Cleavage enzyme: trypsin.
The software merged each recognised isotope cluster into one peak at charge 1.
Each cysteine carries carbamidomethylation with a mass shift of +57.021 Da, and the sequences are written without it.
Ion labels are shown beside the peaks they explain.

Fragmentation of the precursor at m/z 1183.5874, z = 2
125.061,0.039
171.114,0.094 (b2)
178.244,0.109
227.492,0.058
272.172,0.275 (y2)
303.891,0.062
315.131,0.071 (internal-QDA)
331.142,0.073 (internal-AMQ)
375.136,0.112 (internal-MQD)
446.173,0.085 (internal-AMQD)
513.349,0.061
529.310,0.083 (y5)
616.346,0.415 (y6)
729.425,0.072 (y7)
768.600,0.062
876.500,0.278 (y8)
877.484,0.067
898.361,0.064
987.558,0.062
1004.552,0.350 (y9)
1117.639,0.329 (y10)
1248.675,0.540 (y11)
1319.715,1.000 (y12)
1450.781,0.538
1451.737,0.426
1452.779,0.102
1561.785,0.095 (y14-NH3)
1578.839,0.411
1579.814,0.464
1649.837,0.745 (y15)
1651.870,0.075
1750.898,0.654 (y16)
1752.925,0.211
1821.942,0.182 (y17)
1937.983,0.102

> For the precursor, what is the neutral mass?
Evaluating 2 × (m/z − 1.00728) gives 2365.160 Da.

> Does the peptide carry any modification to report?
No.

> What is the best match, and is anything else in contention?
  VAMQDATAQMAMLQFISSGLPR	99%

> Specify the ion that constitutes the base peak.
That's y12 at m/z 1319.715, in other words the last 12 residues (AMLQFISSGLPR), charge 1+.